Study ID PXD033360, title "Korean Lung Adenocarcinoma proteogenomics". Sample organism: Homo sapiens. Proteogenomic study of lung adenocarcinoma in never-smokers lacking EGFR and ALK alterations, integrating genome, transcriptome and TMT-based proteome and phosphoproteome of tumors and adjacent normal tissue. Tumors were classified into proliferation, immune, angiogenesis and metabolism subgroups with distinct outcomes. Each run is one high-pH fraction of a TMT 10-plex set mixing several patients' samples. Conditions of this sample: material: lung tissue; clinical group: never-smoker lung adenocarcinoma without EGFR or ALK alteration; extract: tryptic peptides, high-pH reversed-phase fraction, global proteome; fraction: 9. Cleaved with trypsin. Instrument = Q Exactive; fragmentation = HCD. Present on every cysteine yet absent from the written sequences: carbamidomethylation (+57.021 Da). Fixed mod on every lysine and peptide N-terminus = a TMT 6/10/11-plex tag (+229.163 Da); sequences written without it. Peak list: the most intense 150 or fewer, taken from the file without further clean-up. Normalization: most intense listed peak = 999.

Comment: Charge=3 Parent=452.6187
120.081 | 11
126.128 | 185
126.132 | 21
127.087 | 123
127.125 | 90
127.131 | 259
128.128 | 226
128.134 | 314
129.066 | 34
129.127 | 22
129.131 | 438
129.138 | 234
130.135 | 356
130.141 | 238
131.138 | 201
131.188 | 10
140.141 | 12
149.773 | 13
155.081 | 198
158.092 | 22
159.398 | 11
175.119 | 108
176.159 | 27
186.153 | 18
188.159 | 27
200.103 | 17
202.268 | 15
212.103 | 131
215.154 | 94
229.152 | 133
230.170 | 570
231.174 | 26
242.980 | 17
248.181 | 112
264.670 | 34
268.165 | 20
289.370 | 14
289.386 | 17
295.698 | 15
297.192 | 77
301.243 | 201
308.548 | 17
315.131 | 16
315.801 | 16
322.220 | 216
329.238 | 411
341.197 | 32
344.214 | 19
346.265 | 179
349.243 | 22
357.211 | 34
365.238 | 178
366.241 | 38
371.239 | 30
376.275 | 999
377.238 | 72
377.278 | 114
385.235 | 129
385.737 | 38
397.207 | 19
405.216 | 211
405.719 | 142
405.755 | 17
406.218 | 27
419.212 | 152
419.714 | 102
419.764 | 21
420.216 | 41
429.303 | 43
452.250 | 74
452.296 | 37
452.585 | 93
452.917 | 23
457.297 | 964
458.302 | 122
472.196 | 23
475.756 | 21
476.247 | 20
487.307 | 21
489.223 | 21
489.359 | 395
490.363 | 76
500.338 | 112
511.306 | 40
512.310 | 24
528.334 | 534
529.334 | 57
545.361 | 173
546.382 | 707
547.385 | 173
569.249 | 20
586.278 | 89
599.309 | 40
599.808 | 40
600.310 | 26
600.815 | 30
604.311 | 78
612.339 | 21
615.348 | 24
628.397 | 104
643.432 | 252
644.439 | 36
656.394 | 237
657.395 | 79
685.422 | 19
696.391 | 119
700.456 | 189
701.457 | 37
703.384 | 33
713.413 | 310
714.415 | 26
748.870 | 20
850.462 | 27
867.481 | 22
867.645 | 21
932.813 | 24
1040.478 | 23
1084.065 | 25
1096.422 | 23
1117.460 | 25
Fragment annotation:
  376.275 y1 +K
  489.359 y2 +L
  546.382 y3 +G
  643.432 y4 +P
  322.220 y4^2
  700.456 y5 +G
  329.238 b1 +V
  457.297 b2 +Q
  528.334 b3 +A
  656.394 b4 +Q
  713.413 b5 +G
  867.481 b7 +PG
  511.306 b3-NH3
  696.391 b5-NH3
  850.462 b7-NH3
  301.243 a1
  429.303 a2
  500.338 a3
  628.397 a4
  685.422 a5
  127.087 internal GP-CO
  155.081 internal GP
  200.103 internal QA
  212.103 internal GPG
  268.165 internal PGL
  230.170 tag ion
  126.128 reporter ion
  126.132 reporter ion
  127.125 reporter ion
  127.131 reporter ion
  128.128 reporter ion
  128.134 reporter ion
  129.127 reporter ion
  129.131 reporter ion
  129.138 reporter ion
  130.135 reporter ion
  130.141 reporter ion
  131.138 reporter ion
  231.174 tag ion+i
  377.278 y1+i
  458.302 b2+i
  490.363 y2+i
  512.310 b3-NH3+i
  529.334 b3+i
  547.385 y3+i
  644.439 y4+i
  657.395 b4+i
  701.457 y5+i
  714.415 b5+i
Best match: VQAQGPGLK
P(correct): 0.99
Mods: only the fixed ones | Molecular formula: C55[13C]8H108N14[15N]2O16 | Intensity explained: 75% | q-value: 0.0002 | Source protein: Filamin-B (FLNB, O75369) | Order not fixed by the main ion series: none